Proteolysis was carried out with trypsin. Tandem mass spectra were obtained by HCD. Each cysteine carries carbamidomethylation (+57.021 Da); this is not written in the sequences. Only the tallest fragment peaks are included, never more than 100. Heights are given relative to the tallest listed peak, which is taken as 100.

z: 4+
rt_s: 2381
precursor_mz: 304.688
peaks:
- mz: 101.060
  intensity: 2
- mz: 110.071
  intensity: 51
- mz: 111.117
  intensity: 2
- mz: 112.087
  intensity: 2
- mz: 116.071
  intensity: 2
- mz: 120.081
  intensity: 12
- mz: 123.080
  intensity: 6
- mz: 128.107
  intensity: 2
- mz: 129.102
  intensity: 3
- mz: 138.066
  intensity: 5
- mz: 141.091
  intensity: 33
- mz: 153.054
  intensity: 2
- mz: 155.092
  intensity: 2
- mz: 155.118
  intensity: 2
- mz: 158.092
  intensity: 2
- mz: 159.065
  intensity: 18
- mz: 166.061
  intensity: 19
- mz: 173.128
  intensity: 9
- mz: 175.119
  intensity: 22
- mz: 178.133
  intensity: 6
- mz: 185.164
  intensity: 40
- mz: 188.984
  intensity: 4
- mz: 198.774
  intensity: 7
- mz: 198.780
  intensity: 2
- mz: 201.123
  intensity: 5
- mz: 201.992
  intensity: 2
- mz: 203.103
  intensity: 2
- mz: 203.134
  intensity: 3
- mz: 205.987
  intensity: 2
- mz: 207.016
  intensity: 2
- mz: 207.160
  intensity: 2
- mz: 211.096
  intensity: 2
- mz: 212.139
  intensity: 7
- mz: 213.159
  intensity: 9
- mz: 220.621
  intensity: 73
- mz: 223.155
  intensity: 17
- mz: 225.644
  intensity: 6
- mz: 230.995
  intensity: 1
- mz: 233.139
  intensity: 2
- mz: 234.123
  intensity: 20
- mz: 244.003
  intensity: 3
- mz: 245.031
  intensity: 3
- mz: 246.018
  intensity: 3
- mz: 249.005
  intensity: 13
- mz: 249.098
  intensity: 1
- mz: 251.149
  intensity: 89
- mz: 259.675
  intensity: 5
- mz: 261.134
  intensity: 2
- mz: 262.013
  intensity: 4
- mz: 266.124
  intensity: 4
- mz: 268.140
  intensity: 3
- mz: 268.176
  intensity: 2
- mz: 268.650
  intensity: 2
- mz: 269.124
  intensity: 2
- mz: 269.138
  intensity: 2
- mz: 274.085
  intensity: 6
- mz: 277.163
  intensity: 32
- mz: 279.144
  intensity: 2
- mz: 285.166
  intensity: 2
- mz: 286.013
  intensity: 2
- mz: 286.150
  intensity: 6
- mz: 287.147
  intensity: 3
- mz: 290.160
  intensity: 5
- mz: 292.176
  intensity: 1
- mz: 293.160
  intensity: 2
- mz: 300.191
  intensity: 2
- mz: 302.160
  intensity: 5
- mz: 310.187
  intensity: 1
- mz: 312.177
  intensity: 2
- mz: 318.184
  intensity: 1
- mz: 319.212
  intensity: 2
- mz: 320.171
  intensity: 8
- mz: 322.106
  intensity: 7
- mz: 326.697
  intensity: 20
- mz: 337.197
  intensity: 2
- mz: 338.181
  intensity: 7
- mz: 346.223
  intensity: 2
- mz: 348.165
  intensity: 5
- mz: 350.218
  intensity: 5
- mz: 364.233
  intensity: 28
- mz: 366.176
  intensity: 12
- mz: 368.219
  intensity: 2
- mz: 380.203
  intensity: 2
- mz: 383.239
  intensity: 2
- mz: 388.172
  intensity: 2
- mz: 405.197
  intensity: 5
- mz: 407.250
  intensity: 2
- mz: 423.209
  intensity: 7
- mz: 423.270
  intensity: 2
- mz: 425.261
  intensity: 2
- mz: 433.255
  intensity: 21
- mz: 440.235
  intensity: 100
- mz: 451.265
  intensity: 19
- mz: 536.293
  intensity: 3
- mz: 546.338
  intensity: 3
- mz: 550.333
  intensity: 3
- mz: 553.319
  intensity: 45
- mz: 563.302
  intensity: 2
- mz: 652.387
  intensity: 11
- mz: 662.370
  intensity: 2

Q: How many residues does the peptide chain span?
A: It has 10 residues.

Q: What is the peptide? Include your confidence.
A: LHISLVIHQR
Certainty: 0.99

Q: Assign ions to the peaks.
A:
ion	m/z
imm(H)	110.071
imm(R-NH3)	112.087
y1-NH3	158.092
IS-CO internal	173.128
y1	175.119
LV-CO internal	185.164
IS internal	201.123
LV internal	213.159
y3 2+	220.621
a2	223.155
b2-H2O	233.139
b2	251.149
HQ internal	266.124
y4-NH3 2+	268.650
y4 2+	277.163
y2-H2O	285.166
y2-NH3	286.150
SLV internal	300.191
y5-NH3 2+	318.184
HIS-H2O internal	320.171
y5 2+	326.697
HIS internal	338.181
b3-H2O	346.223
VIH internal	350.218
b3	364.233
y9 3+	368.219
y6 2+	383.239
y3-NH3	423.209
a4	423.270
b4-H2O	433.255
y3	440.235
b4	451.265
y4-NH3	536.293
b5-H2O	546.338
y4	553.319
y5	652.387

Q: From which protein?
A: Zinc finger protein 777 (ZNF777, Q9ULD5), residues 675 to 684.

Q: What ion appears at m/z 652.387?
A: Identity of m/z 652.387: y5 - the last 5 residues (VIHQR), charge 1+.

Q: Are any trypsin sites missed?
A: None were missed.

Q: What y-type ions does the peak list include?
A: y1, y3, y4, y5, y6 and y9.